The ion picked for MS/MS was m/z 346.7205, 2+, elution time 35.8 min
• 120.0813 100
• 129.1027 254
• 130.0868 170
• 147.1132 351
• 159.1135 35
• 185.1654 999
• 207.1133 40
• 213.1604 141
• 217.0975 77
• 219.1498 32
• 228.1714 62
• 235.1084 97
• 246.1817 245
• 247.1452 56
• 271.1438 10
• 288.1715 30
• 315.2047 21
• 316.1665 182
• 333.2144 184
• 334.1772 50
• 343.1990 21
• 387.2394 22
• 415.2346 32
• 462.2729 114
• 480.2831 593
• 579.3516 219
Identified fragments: y1 147.1132, y2 246.1817, y3 333.2144, y4 480.2831, y5 579.3516, b2 213.1604, y1-H2O 129.1027, y1-NH3 130.0868, y2-H2O 228.1714, y3-H2O 315.2047, y4-H2O 462.2729, a2 185.1654, internal FS-CO 207.1133, internal FS-H2O 217.0975, internal VF-CO 219.1498, internal FS 235.1084, internal VF 247.1452, internal VFS-H2O 316.1665, internal VFS 334.1772, imm. F 120.0813
Possible sequences: {"IVFSVK": "99%"}
Modifications: none
Share of listed intensity explained: 96%
Precursor neutral mass: 691.426 Da

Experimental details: The origin of the sample is Homo sapiens. Peptides were produced with trypsin as the protease. Which fragmentation method? HCD.